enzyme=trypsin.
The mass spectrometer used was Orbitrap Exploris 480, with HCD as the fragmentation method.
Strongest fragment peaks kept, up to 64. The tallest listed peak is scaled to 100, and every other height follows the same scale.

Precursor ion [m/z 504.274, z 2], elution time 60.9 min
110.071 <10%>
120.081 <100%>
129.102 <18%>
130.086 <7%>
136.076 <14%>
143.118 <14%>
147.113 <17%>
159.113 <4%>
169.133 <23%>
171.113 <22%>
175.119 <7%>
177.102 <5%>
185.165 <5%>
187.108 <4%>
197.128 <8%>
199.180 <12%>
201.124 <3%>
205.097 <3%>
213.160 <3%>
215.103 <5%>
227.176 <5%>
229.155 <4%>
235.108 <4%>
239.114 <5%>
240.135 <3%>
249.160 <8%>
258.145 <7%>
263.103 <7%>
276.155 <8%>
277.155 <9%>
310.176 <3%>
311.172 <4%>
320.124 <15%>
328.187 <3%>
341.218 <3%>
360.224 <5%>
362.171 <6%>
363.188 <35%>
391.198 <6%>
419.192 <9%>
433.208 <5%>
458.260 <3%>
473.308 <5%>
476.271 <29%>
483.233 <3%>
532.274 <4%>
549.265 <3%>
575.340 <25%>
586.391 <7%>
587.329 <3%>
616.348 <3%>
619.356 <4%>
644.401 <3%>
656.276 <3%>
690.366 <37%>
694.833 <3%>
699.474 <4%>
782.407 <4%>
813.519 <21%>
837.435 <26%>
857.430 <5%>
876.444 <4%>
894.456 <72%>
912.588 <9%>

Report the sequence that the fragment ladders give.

The neutral mass is 1006.533 Da for the 2+ precursor at m/z 504.274.

y ladder, read from the C-terminal end, beginning with water plus a proton (19.018):
y1 147.113: +128.095 = K
y2 276.155: +129.042 = E
y3 363.188: +87.033 = S
y4 476.271: +113.083 = L/I
y5 575.340: +99.069 = V
y6 690.366: +115.026 = D
y7 837.435: +147.069 = F
y8 894.456: +57.021 = G
The last y ion falls 113.08 short of MH+, which corresponds to L/I

The b-ion series, read from the N-terminus, with a start of 1.007 (one proton):
b2 171.113: +170.106 = possibly A + V, or G + L/I
b4 433.208: +262.095 = possibly D + F, or M + M
b5 532.274: +99.066 = V

LGFDVLSEK, calculated mass 1006.534 Da, is the peptide that was matched. The mass differences alone cannot distinguish L from I.

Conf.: near certain
Fragment matches: immonium F = 120.081, y(1)-H2O = 129.102, y(1)-NH3 = 130.086, a(2) = 143.118, y(1) = 147.113, b(2) = 171.113, internal GF-CO = 177.102, internal VL-CO = 185.165, internal DV-CO = 187.108, internal LS = 201.124, internal GF = 205.097, internal VL = 213.160, internal DV = 215.103, internal FD-CO = 235.108, y(2)-H2O = 258.145, internal FD = 263.103, y(2) = 276.155, internal GFD = 320.124, internal DVL = 328.187, internal FDV = 362.171, y(3) = 363.188, internal GFDV = 419.192, b(4) = 433.208, y(4)-H2O = 458.260, y(4) = 476.271, b(5) = 532.274, y(5) = 575.340, y(6) = 690.366, y(7) = 837.435, y(8)-H2O = 876.444, y(8) = 894.456